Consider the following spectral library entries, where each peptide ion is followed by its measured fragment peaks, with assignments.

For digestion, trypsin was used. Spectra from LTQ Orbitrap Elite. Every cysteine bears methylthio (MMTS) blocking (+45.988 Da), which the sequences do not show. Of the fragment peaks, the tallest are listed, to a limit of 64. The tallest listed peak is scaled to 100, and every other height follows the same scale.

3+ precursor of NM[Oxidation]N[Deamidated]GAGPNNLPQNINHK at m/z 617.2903
m=110.072 h=2 = immonium H, m=130.084 h=1, m=147.113 h=3 = y1, m=170.092 h=7, m=175.118 h=5,
m=181.061 h=13, m=200.139 h=2, m=204.135 h=1, m=212.103 h=3 = internal-PN, m=226.117 h=4 = internal-PQ,
m=245.059 h=4 = b2-17, m=252.109 h=1 = internal-NH, m=262.085 h=15 = b2, m=266.144 h=3, m=269.125 h=2 = internal-GPN,
m=273.120 h=1, m=284.173 h=4 = y2, m=309.119 h=4, m=319.162 h=2, m=326.146 h=5 = internal-PNN,
m=340.163 h=3 = internal-PQN, m=358.070 h=4, m=366.142 h=3, m=370.174 h=2, m=383.167 h=3 = internal-GPNN,
m=398.214 h=7 = y3, m=425.730 h=9 = y7^2, m=444.171 h=3, m=453.241 h=2, m=496.250 h=3,
m=505.171 h=6 = b5, m=511.276 h=4, m=562.193 h=9 = b6, m=625.334 h=8, m=673.356 h=3 = y12^2,
m=704.348 h=5 = internal-PQNINH, m=736.381 h=3 = y6-17, m=739.321 h=3, m=753.401 h=5 = y6, m=756.262 h=3 = b8-17,
m=773.289 h=10 = b8, m=794.899 h=2 = y15^2, m=806.310 h=2, m=815.413 h=2, m=823.332 h=2 = b9-64,
m=833.431 h=10 = y7-17, m=850.454 h=100 = y7, m=870.306 h=6 = b9-17, m=887.331 h=20 = b9, m=963.538 h=6 = y8,
m=1000.415 h=3 = b10, m=1059.521 h=3, m=1077.581 h=2 = y9
Reliability: fairly high, 95%

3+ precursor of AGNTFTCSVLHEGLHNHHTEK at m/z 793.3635
m=101.071 h=3 = a2, m=110.072 h=5 = immonium H, m=120.081 h=6 = immonium F, m=129.074 h=13, m=147.113 h=5 = y1,
m=159.093 h=7, m=172.070 h=5 = internal-GN, m=188.103 h=8 = internal-NT-28, m=198.087 h=6 = internal-NT-18, m=216.098 h=11 = internal-NT,
m=221.129 h=7, m=231.114 h=4, m=243.110 h=28 = b3, m=249.121 h=5 = y4-17^2, m=251.105 h=4,
m=255.108 h=6 = internal-GNT-18, m=273.119 h=6 = internal-GNT, m=276.153 h=4 = y2, m=299.134 h=12, m=316.161 h=8 = a4,
m=326.145 h=17 = b4-18, m=344.156 h=26 = b4, m=375.166 h=4, m=377.203 h=11 = y3, m=402.173 h=5,
m=419.160 h=3, m=428.192 h=8, m=446.203 h=17, m=463.229 h=5 = a5, m=473.213 h=13 = b5-18,
m=491.224 h=6 = b5, m=514.264 h=12 = y4, m=592.269 h=3 = b6, m=651.321 h=7 = y5, m=669.820 h=12 = y11^2,
m=726.362 h=10 = y12^2, m=744.999 h=6, m=765.364 h=8 = y6, m=775.892 h=6 = y13^2, m=781.680 h=3,
m=787.357 h=11 = precursor-18^3, m=816.340 h=4, m=819.413 h=15 = y14^2, m=871.381 h=4, m=880.390 h=4,
m=884.899 h=7 = y15-18^2, m=893.910 h=38 = y15^2, m=902.424 h=7 = y7, m=926.421 h=3, m=935.416 h=15,
m=944.433 h=100 = y16^2, m=1008.961 h=18 = y17-18^2, m=1017.968 h=77 = y17^2, m=1059.488 h=8 = y18-18^2, m=1068.490 h=32 = y18^2,
m=1072.528 h=12 = y9, m=1108.476 h=3, m=1116.490 h=3 = b20^2, m=1119.604 h=5, m=1125.503 h=6 = y19^2,
m=1154.022 h=5 = y20^2, m=1201.571 h=10 = y10, m=1338.631 h=11 = y11, m=1451.715 h=4 = y12
Reliability: high, 99%

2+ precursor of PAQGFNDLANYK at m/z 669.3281
m=101.071 h=22 = immonium Q, m=110.072 h=3, m=120.081 h=8 = immonium F, m=130.087 h=8 = y1-17, m=136.076 h=19 = immonium Y,
m=141.103 h=60 = a2, m=147.114 h=21 = y1, m=159.113 h=3, m=169.098 h=61 = b2, m=183.088 h=5,
m=186.106 h=13, m=200.104 h=11 = internal-AQ, m=234.145 h=2, m=250.119 h=4, m=257.124 h=3 = internal-AQG,
m=269.161 h=12 = a3, m=279.145 h=2 = b3-18, m=292.167 h=3 = y2-18, m=297.156 h=56 = b3, m=310.177 h=29 = y2,
m=333.158 h=3 = internal-QGF, m=354.178 h=13 = b4, m=407.193 h=9 = y3-17, m=414.199 h=3 = internal-NDLA, m=424.217 h=30 = y3,
m=430.170 h=2, m=434.181 h=4, m=473.253 h=9 = a5, m=478.230 h=4 = y4-17, m=495.257 h=29 = y4,
m=501.247 h=7 = b5, m=545.201 h=12, m=576.279 h=13 = y10-18^2, m=585.287 h=6 = y10^2, m=608.342 h=24 = y5,
m=615.289 h=4 = b6, m=618.287 h=3, m=620.803 h=2 = y11^2, m=651.334 h=2, m=658.284 h=5,
m=660.820 h=9 = precursor-17^2, m=723.369 h=16 = y6, m=730.318 h=16 = b7, m=746.357 h=3, m=815.401 h=2 = a8,
m=826.377 h=2 = b8-17, m=837.411 h=29 = y7, m=843.396 h=6 = b8, m=878.379 h=3, m=914.437 h=8 = b9,
m=960.553 h=2, m=984.481 h=23 = y8, m=991.479 h=3, m=1006.434 h=4, m=1011.454 h=4 = b10-17,
m=1024.476 h=5 = y9-17, m=1028.481 h=9 = b10, m=1041.502 h=100 = y9, m=1152.536 h=34 = y10-17, m=1169.560 h=40 = y10,
m=1191.559 h=3, m=1205.551 h=3, m=1223.573 h=5 = y11-17, m=1240.598 h=47 = y11
Reliability: high, 99%